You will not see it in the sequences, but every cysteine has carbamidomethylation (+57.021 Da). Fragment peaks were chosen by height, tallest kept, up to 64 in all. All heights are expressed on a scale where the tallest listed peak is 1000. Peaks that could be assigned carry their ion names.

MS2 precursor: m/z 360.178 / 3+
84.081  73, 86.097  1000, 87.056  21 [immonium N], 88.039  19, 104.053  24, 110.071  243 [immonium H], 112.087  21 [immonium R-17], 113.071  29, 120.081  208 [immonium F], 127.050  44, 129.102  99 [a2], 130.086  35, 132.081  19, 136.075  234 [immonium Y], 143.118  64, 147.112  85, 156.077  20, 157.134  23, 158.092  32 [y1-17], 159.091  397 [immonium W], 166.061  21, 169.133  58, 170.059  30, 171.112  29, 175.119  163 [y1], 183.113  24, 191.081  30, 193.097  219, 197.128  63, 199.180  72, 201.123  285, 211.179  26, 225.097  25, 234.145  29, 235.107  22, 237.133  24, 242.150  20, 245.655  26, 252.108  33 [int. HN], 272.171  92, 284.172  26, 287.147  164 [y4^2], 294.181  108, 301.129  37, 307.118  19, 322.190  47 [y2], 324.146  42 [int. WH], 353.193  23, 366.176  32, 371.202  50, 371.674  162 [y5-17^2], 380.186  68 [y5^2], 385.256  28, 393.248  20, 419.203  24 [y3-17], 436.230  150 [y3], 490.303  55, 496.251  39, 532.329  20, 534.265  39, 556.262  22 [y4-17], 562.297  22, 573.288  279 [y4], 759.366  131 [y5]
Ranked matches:
1) VGYWHNFR, 0.99
Mods: none | Chemical formula: C52H67N15O11 | Calculated monoisotopic mass: 1077.5144 Da | Matched intensity: 45% | Cleavages seen: 5 of 7 | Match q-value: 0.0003 | Precursor neutral mass: 1077.512 Da

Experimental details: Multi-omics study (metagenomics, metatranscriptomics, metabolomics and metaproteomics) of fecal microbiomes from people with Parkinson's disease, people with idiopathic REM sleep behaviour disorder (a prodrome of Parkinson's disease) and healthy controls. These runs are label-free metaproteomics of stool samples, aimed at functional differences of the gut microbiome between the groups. The sample: organism: human gut metagenome; material: feces. Digested with trypsin. Recorded on Q Exactive HF.